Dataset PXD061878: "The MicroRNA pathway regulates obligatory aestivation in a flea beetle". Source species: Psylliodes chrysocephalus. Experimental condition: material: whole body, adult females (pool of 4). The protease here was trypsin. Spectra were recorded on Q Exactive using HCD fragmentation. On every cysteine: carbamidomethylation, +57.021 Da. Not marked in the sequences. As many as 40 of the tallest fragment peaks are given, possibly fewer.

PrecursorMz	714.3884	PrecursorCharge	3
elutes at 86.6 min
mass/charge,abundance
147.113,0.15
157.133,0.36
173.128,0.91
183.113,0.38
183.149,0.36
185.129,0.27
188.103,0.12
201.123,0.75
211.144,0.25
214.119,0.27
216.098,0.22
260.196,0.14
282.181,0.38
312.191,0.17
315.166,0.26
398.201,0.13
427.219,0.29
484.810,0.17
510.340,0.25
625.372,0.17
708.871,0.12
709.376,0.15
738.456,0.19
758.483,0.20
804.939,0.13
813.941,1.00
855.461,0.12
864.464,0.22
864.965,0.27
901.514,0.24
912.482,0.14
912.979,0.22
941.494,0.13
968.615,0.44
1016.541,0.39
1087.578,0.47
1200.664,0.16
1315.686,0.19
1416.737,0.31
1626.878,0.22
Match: VTVNTPLTDLADYLDHLLK (prob. 99%)
Theoretical neutral mass: 2140.1416 Da | Precursor mass error: +0.8 ppm | Backbone bonds with an ion: 14 of 18 | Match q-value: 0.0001 | Source protein: Coatomer subunit beta (PSYICH_LOCUS3180, A0A9P0CI17) | Location: 851-869 | Precursor neutral mass: 2140.143 Da | Order not shown by the fragments: V1-T2, V3-N4, P6-L7, H16-L17
Peak identities: 813.94 = y14^2+, 173.13 = a2, 201.12 = b2, 1087.58 = y9, 1016.54 = y8, 282.18 = b3-H2O, 183.11 = b2-H2O, 157.13 = int(LA-CO), 183.15 = int(PL-CO), 1416.74 = y12, 427.22 = int(PLTD), 214.12 = int(VN), 864.97 = y15^2+ isotope, 185.13 = int(LA), 315.17 = int(TVN), 211.14 = int(PL), 510.34 = y4, 901.51 = y7, 912.98 = y16-NH3^2+, 1626.88 = y14, 864.46 = y15^2+, 216.10 = int(NT), 1315.69 = y11, 738.46 = y6, 312.19 = int(TPL), 625.37 = y5, 1200.66 = y10, 709.38 = y12^2+ isotope, 147.11 = y1, 260.20 = y2, 912.48 = y16-H2O^2+, 804.94 = y14-H2O^2+, 941.49 = b9, 708.87 = y12^2+, 188.10 = int(NT-CO), 855.46 = y15-H2O^2+